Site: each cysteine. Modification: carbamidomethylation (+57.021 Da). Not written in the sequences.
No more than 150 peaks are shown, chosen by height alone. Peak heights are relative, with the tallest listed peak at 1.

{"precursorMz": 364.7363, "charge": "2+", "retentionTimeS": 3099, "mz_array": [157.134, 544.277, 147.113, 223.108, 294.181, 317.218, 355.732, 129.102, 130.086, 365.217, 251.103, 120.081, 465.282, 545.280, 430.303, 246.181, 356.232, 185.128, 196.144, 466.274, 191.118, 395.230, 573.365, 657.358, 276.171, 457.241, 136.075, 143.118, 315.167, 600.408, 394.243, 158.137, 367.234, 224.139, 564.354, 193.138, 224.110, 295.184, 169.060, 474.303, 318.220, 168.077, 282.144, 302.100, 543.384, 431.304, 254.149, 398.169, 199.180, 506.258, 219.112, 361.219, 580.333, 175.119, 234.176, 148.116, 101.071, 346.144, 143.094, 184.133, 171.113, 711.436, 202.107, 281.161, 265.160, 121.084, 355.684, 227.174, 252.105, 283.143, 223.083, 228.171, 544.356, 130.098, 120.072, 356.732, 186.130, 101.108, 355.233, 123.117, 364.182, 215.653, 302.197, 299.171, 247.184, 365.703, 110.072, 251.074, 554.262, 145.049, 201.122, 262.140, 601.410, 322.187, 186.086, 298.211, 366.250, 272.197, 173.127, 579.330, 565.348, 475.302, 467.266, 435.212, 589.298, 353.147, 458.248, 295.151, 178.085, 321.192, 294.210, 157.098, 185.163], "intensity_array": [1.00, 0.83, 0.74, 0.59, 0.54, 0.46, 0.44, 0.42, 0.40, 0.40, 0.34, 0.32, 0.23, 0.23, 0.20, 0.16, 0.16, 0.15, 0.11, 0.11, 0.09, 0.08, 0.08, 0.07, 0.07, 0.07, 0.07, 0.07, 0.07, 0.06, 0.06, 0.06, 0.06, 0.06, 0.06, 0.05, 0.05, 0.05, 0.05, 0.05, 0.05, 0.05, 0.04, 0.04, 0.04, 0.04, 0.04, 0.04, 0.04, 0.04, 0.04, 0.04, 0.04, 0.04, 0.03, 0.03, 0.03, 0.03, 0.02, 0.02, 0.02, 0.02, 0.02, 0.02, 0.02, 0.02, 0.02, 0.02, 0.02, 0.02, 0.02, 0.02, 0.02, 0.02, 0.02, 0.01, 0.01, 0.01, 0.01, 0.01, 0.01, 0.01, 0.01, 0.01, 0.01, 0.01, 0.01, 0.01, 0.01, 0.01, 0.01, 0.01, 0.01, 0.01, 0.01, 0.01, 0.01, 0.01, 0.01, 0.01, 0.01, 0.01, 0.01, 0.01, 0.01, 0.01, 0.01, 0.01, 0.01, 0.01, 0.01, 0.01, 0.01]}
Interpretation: QGLLAVK
Confidence in the match: 99%
PTMs: none
Formula: C33H61N9O9
Calculated mass: 727.4592 Da
Share of listed intensity explained: 38%
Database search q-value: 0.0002
Protein's organism: Liquorilactobacillus hordei
Assignments: a1 101.07, imm. K 101.11, y1-H2O 129.10, y1-NH3 130.09, y1 147.11, y1 isotope 148.12, b2-H2O 168.08, b2-NH3 169.06, b2 186.09, y4++ 215.65, y2-H2O 228.17, y2 246.18, y2 isotope 247.18, y5++ 272.20, b3-H2O 281.16, b3-NH3 282.14, LLA internal 298.21, b3 299.17, y3 317.22, y3 isotope 318.22, GLLA internal 355.23, precursor-H2O++ 355.73, precursor-H2O++ isotope 356.23, precursor-H2O++ 2nd isotope 356.73, b4-H2O 394.24, b4-NH3 395.23, y4 430.30, y4 isotope 431.30, b5-H2O 465.28, y5 543.38, b6-H2O 564.35, y6 600.41, y6 isotope 601.41

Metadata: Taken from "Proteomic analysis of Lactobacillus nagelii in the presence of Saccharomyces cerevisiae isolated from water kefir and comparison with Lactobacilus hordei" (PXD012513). Conditions of this sample: organism: Liquorilactobacillus hordei; strain: TMW 1.1822; material: whole culture cells; treatment: none (single culture); time: 10 hour; medium: water kefir medium. The proteins were cleaved with trypsin. The spectra come from Q Exactive HF, and fragmentation was by HCD.